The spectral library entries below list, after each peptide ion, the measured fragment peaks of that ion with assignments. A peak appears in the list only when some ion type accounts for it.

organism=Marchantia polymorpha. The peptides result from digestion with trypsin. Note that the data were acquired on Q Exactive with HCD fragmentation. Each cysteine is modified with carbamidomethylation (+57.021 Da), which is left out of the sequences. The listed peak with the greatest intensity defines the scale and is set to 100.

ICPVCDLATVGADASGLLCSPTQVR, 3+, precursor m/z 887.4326
101.071  18 [imm. Q]
175.119  37 [y1]
228.136  13 [int VGA]
244.094  16 [int GAD]
246.128  11 [a2]
274.123  43 [b2]
286.140  14 [int SPT]
472.189  17 [int PVCD]
600.350  49 [y5]
687.380  61 [y6]
745.307  16 [b6]
847.409  100 [y7]
929.426  27 [b8]
960.492  62 [y8]
1012.447  18 [b9-H2O]
1073.560  20 [y9]
1111.522  19 [b10-H2O]
1129.532  12 [b10]
1130.581  25 [y10]
1217.616  12 [y11]
Posterior probability: 0.99

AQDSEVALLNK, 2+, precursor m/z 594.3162
101.072  15 [imm. Q]
129.103  16 [y1-H2O]
147.113  15 [y1]
172.109  12 [a2]
183.077  73 [b2-NH3]
199.072  9 [int SE-H2O]
199.182  9 [int LL-CO]
200.103  100 [b2]
201.125  24 [int EV-CO]
216.099  77 [int QD-CO]
217.083  14 [int SE]
227.177  9 [int LL]
229.119  14 [int EV]
244.094  15 [int QD]
244.132  11 [y2-NH3]
261.157  50 [y2]
284.199  8 [int VAL]
298.103  13 [b3-NH3]
314.101  11 [int DSE-H2O]
315.131  19 [b3]
332.111  8 [int DSE]
374.241  30 [y3]
387.191  7 [int SEVA]
431.178  9 [int DSEV]
487.325  21 [y4]
549.795  16 [y10-H2O 2+]
550.291  18 [y10-NH3 2+]
558.363  33 [y5]
613.246  8 [b6-NH3]
657.431  23 [y6]
786.476  12 [y7]
873.513  22 [y8]
988.535  71 [y9]
Posterior probability: 0.99

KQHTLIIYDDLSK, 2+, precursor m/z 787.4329
101.072  13 [imm. Q]
101.108  12 [a1]
110.072  42 [imm. H]
129.103  100 [y1-H2O]
130.087  24 [y1-NH3]
136.076  11 [imm. Y]
147.113  40 [y1]
215.142  9 [int TL]
216.134  19 [y2-H2O]
221.105  10 [int HT-H2O]
234.145  85 [y2]
239.115  29 [int HT]
239.151  38 [b2-H2O]
240.135  36 [b2-NH3]
257.162  33 [b2]
266.127  14 [int QH]
347.229  45 [y3]
376.211  20 [b3-H2O]
394.128  12 [int YDD]
394.221  35 [b3]
462.256  38 [y4]
465.285  11 [int HTLI]
495.271  16 [b4]
577.286  13 [y5]
608.352  23 [b5]
614.323  20 [b10 2+]
650.350  30 [y11-H2O 2+]
650.854  30 [y11-H2O 2+ M+1]
659.358  69 [y11 2+]
703.426  13 [b6-H2O]
705.385  13 [b12-H2O 2+]
714.383  28 [b12 2+]
714.881  29 [y12-NH3 2+]
721.434  25 [b6]
740.349  49 [y6]
778.431  47 [p-H2O 2+]
834.530  20 [b7]
853.433  60 [y7]
966.519  50 [y8]
1079.597  34 [y9]
1180.650  45 [y10]
1227.641  17 [b10]
1317.706  44 [y11]
1340.715  17 [b11]
Posterior probability: 0.99

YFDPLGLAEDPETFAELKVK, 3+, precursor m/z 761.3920
102.056  4 [imm. E]
120.081  33 [imm. F]
129.103  12 [y1-H2O]
136.076  100 [imm. Y]
143.118  7 [int LG-CO]
147.113  7 [y1]
171.114  5 [int LG]
183.150  14 [int PL-CO]
185.093  4 [int DP-CO]
201.088  4 [int AE]
211.145  10 [int PL]
213.087  7 [int DP]
227.104  6 [int PE]
246.183  5 [y2]
268.166  11 [int PLG]
283.145  65 [a2]
311.140  19 [b2]
316.113  6 [int AED]
326.173  5 [int DPL]
374.279  5 [y3]
381.251  8 [int PLGL]
383.194  12 [int DPLG]
426.166  21 [b3]
452.288  6 [int PLGLA]
468.283  6 [y8 2+]
487.361  6 [y4]
572.320  3 [y10-H2O 2+]
581.331  21 [y10 2+]
616.404  5 [y5]
638.845  4 [y11 2+]
687.440  9 [y6]
703.363  6 [y12 2+]
738.884  10 [y13 2+]
806.408  6 [b7]
823.934  12 [y15 2+]
834.519  8 [y7]
871.472  4 [y16-H2O 2+]
929.007  29 [y17 2+]
935.557  8 [y8]
986.516  8 [y18 2+]
987.021  12 [y18 2+ M+1]
1161.657  30 [y10]
1276.693  6 [y11]
1476.772  7 [y13]
Posterior probability: 0.99